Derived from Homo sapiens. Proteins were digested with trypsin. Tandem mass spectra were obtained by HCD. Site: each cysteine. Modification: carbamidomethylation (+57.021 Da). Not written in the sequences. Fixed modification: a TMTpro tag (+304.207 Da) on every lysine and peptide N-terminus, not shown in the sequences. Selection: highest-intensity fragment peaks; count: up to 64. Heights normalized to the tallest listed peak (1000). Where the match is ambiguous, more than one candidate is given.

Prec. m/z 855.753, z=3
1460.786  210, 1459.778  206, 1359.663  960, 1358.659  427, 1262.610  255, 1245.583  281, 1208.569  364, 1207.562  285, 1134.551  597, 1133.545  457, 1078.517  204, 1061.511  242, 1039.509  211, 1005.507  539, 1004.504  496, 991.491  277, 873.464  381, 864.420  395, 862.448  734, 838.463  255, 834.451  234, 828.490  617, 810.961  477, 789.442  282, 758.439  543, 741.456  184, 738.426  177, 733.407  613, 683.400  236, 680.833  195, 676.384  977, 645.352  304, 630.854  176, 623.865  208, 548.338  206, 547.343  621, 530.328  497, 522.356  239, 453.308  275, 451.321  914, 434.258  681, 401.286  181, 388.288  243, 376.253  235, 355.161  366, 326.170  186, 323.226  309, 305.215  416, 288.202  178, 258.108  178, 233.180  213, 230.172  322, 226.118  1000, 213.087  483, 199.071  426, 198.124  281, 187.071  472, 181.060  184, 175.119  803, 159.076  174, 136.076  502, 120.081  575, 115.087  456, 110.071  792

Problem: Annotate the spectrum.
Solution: 175.119 -> y1 +R; 288.202 -> y2 +L; 401.286 -> y3 +I; 530.328 -> y4 +E; 645.352 -> y5 +D; 758.439 -> y6 +I; 873.464 -> y7 +D; 1004.504 -> y8 +M; 1133.545 -> y9 +E; 1358.659 -> y11 +PQ; 434.258 -> b1 +E; 547.343 -> b2 +L; 676.384 -> b3 +E; 733.407 -> b4 +G; 862.448 -> b5 +E; 991.491 -> b6 +E; 1078.517 -> b7 +S; 1207.562 -> b8 +E; 834.451 -> a5; 355.161 -> internal-EPQ; 305.215 -> tag ion; 1005.507 -> y8+i; 1134.551 -> y9+i; 1208.569 -> b8+i

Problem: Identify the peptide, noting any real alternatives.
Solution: ELEGEESEPQEMDIDEILR
Certainty: 0.90
Could also be: n/a